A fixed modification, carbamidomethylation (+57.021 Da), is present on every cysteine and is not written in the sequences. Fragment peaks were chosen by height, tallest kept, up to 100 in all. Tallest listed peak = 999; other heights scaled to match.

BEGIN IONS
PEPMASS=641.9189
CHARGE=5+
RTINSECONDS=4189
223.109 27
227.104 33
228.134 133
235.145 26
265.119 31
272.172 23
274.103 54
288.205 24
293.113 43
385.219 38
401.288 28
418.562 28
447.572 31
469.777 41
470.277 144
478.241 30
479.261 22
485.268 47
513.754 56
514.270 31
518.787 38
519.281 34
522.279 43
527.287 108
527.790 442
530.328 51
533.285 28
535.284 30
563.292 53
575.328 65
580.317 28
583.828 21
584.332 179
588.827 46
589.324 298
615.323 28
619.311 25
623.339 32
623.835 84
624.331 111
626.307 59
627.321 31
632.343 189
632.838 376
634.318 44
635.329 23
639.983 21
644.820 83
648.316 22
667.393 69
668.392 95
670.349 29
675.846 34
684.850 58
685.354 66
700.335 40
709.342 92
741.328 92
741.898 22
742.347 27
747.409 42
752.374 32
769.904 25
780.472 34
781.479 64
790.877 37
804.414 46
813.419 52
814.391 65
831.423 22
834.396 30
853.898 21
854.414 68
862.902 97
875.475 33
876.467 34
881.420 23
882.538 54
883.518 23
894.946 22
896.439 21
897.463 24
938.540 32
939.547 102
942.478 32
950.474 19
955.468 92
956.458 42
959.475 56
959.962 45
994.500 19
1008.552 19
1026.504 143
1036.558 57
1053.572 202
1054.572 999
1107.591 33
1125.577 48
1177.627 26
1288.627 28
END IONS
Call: RLDHYEKPELSLGSYEYVATLDYCRK (0.99)
Calculated mass: 3204.5550 Da
Matched intensity: 24%
Backbone bonds with an ion: 17 of 25
Source protein: SEC24 homolog D, COPII coat complex component (Sec24d, Q6NXL1)
Measured neutral mass: 3204.558 Da
Order not fixed by the main ion series: R1-D3, P8-S11, Y23-K26
Annotation: 385.219: b3; 478.241: y7²⁺; 513.754: y8²⁺; 522.279: b4; 563.292: y9²⁺; 626.307: y4; 639.983: b16³⁺; 644.820: y10²⁺; 675.846: b11-H2O²⁺; 684.850: b11²⁺; 685.354: b5; 700.335: y11-H2O²⁺; 709.342: y11²⁺; 741.328: y5; 769.904: b13²⁺; 790.877: y12²⁺; 804.414: b14-H2O²⁺; 813.419: b14²⁺; 814.391: b6; 834.396: y13²⁺; 853.898: y14-H2O²⁺; 854.414: y6; 862.902: y14²⁺; 894.946: b15²⁺; 942.478: b7; 950.474: b16-H2O²⁺; 955.468: y7; 959.475: b16²⁺; 1026.504: y8; 1125.577: y9; 1288.627: y10

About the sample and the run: The sample material stems from Mus musculus. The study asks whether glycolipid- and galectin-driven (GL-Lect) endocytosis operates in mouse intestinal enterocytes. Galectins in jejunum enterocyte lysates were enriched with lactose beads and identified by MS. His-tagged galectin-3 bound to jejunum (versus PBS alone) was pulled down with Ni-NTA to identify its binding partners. Conditions of this sample: strain: C57BL/6; material: jejunum enterocytes. Enzyme: trypsin. MS2 fragmentation method: HCD.